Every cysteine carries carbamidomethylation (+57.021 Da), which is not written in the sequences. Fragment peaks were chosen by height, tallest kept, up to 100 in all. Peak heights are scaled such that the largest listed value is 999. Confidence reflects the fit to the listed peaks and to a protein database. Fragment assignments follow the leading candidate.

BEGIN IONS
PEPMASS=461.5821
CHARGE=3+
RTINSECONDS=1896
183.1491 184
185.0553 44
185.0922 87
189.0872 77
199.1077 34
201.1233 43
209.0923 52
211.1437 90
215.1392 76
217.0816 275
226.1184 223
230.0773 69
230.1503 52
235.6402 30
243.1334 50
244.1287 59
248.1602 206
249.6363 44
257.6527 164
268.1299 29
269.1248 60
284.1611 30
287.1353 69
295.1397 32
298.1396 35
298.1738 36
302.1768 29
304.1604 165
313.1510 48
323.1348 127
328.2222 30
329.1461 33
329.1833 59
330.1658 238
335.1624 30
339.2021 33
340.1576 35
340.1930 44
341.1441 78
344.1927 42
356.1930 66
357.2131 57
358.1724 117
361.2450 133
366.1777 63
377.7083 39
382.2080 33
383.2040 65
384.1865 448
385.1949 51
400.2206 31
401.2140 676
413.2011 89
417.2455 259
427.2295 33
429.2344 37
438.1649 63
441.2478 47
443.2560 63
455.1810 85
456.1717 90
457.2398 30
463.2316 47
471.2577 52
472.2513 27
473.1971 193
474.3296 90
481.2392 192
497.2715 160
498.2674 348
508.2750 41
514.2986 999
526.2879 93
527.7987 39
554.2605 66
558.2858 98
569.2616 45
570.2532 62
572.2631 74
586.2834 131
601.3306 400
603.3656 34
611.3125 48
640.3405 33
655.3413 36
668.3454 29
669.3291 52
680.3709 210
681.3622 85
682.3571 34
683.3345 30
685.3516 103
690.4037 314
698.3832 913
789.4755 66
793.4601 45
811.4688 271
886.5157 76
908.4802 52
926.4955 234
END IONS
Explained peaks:
  304.1604 y2
  417.2455 y3
  514.2986 y4
  257.6527 y4++
  601.3306 y5
  698.3832 y6
  811.4688 y7
  926.4955 y8
  527.7987 y9++
  329.1461 b3
  457.2398 b4
  572.2631 b5
  685.3516 b6
  287.1353 y2-NH3
  400.2206 y3-NH3
  497.2715 y4-NH3
  680.3709 y6-H2O
  681.3622 y6-NH3
  793.4601 y7-H2O
  908.4802 y8-H2O
  554.2605 b5-H2O
  298.1738 internal-LPS
  357.2131 internal-KDL
  358.1724 internal-N(+0.98)NK
  413.2011 internal-DLPS
  471.2577 internal-NKDL
  473.1971 internal-N(+0.98)NKD
Peptide matches:
1. VN(+0.98)NKDLPSPIER	moderate, 65%
2. VNN(+0.98)KDLPSPIER	very low, 30%
Precursor neutral mass: 1381.724 Da

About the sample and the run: Peptides were generated by digestion with trypsin. These are HCD spectra acquired on Q Exactive.